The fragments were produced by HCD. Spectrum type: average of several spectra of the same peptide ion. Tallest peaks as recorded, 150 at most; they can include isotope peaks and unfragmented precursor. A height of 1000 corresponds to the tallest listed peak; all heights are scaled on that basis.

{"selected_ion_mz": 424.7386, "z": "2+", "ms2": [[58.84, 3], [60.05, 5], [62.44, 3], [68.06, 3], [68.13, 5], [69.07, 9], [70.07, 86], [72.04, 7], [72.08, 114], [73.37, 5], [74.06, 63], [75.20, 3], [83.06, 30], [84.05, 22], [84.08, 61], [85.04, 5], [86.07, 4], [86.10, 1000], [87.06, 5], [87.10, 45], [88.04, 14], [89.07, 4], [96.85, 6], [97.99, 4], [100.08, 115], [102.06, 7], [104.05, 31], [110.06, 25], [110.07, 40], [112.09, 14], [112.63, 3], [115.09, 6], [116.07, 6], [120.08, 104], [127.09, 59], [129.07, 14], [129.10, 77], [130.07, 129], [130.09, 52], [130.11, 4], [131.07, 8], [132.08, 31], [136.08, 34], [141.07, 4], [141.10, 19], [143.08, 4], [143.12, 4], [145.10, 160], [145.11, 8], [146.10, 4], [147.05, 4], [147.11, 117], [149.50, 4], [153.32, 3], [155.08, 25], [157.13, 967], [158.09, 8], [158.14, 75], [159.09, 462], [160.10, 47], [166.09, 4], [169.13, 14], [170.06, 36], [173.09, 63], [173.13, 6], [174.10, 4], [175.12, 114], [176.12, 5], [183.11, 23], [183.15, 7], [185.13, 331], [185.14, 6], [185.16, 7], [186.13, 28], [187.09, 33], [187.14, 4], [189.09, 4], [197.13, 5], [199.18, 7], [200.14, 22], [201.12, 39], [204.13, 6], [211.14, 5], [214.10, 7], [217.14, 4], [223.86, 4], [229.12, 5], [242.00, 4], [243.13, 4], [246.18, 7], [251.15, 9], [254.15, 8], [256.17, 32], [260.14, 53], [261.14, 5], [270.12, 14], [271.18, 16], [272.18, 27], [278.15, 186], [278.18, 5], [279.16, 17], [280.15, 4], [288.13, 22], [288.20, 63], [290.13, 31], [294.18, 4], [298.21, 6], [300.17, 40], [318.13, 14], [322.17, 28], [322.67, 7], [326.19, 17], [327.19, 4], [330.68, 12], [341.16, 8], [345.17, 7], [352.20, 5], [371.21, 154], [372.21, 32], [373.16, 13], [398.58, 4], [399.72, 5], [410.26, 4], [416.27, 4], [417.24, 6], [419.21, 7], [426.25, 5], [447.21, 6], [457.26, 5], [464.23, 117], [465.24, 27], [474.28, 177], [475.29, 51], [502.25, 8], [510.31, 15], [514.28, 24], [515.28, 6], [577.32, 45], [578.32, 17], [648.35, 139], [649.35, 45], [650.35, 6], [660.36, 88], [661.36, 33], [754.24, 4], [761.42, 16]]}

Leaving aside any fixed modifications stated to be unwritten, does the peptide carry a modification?
Affirmative: oxidation on W5.

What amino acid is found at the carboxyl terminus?
Lysine, K.

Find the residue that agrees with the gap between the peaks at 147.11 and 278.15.
Difference 131.04, in line with methionine (M) (residue mass 131.04).

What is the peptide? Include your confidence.
ALALW[Oxidation]MK
Estimated probability: 95%
Next best: none in contention

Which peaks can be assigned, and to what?
86.10 = immonium L/I, 157.13 = a(2), 159.09 = immonium W, 185.13 = b(2), 278.15 = y(2), 147.11 = y(1), 129.10 = y(1)-H2O, 158.14 = a(2) isotope, 84.08 = immonium K-NH3, 260.14 = y(2)-H2O, 130.09 = y(1)-NH3, 160.10 = immonium W isotope, 87.10 = immonium L/I isotope, 256.17 = b(3), 104.05 = immonium M, 186.13 = b(2) isotope, 279.16 = y(2) isotope, 298.21 = LAL internal, 447.21 = LW[Oxidation]M internal, 261.14 = y(2)-H2O isotope, 130.11 = y(1)-H2O isotope

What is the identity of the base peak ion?
The peak at m/z 86.10 is immonium L/I: the immonium ion of leucine or isoleucine.